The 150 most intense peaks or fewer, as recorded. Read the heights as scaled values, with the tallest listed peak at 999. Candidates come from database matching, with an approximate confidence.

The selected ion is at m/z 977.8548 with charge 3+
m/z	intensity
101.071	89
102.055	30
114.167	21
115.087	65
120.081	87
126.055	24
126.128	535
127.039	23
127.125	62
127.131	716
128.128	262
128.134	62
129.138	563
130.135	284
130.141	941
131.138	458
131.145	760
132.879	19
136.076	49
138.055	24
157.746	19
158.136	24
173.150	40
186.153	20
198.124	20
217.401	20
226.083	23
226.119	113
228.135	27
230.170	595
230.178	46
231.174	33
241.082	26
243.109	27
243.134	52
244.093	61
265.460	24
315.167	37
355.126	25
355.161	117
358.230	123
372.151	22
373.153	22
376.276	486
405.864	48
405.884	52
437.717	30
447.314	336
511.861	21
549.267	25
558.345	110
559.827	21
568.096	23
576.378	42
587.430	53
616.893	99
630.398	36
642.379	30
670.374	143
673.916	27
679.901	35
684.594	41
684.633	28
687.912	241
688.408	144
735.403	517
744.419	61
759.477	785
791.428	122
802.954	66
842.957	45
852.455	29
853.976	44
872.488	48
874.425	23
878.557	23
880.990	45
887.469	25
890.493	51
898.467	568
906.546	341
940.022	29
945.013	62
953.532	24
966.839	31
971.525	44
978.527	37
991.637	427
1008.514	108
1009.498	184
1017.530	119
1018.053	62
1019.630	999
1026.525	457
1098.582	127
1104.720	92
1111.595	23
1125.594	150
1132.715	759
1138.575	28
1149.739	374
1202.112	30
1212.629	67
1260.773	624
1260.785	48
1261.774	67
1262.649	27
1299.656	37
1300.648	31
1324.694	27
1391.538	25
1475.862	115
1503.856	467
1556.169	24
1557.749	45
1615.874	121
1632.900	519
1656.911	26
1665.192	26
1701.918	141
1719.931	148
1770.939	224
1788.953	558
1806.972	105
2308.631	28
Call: (+229.16)-K(+229.16)GDFLLQNEESSVQYC(+57.02)QAK(+229.16) 99%
PTMs: a TMT 6/10/11-plex tag on the N-terminus, a TMT 6/10/11-plex tag on K1, carbamidomethylation on C16 and a TMT 6/10/11-plex tag on K19 | Molecular formula: C120[13C]12H210N29[15N]3O40S | Monoisotopic mass: 2930.5416 Da | Mass error: +0.3 ppm | Share of listed intensity explained: 81% | Cleavages seen: 16 of 18 | Protein: Guanylate-binding protein 6 (GBP6, Q6ZN66) | Residues: 391-409 | Measured neutral mass: 2930.543 Da
Fragment matches: 376.28 (y(1) +K(+229.16)) | 447.31 (y(2) +A) | 735.40 (y(4) +C(+57.02)Q) | 898.47 (y(5) +Y) | 1026.53 (y(6) +Q) | 1125.59 (y(7) +V) | 1212.63 (y(8) +S) | 1299.66 (y(9) +S) | 1557.75 (y(11) +EE) | 587.43 (b(1) +(+229.16)-K(+229.16)) | 759.48 (b(3) +GD) | 906.55 (b(4) +F) | 1019.63 (b(5) +L) | 1132.72 (b(6) +L) | 1260.77 (b(7) +Q) | 687.91 (b(8)^2 +N) | 1503.86 (b(9) +E) | 1632.90 (b(10) +E) | 1719.93 (b(11) +S) | 1806.97 (b(12) +S) | 558.35 (y(3)-NH3) | 1009.50 (y(6)-NH3) | 1615.87 (b(10)-NH3) | 1701.92 (b(11)-H2O) | 1788.95 (b(12)-H2O) | 945.01 (b(13)-NH3^2) | 878.56 (a(4)) | 991.64 (a(5)) | 1104.72 (a(6)) | 1475.86 (a(9)) | 226.08 (int NE-H2O) | 228.14 (int VQ) | 243.11 (int QN) | 244.09 (int NE) | 315.17 (int SVQ) | 372.15 (int QNE) | 101.07 (Q immonium) | 102.06 (E immonium) | 120.08 (F immonium) | 136.08 (Y immonium) | 230.17 (intact tag) | 126.13 (reporter) | 127.13 (reporter) | 127.13 (reporter) | 128.13 (reporter) | 128.13 (reporter) | 129.14 (reporter) | 130.14 (reporter) | 130.14 (reporter) | 131.14 (reporter) | 131.15 (reporter) | 231.17 (intact tag iso1) | 688.41 (b(8)^2 iso1) | 1261.77 (b(7) iso1)

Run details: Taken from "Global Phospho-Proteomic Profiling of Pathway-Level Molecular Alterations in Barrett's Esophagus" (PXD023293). Material from Homo sapiens was analysed. Sample conditions: material: esophageal biopsy; multiplexed: Barrett's esophagus, paired adjacent normal and non-Barrett's control biopsies. Digestion: trypsin. Recorded on Q Exactive HF-X. Note that fragments of known charge are reported as if singly charged.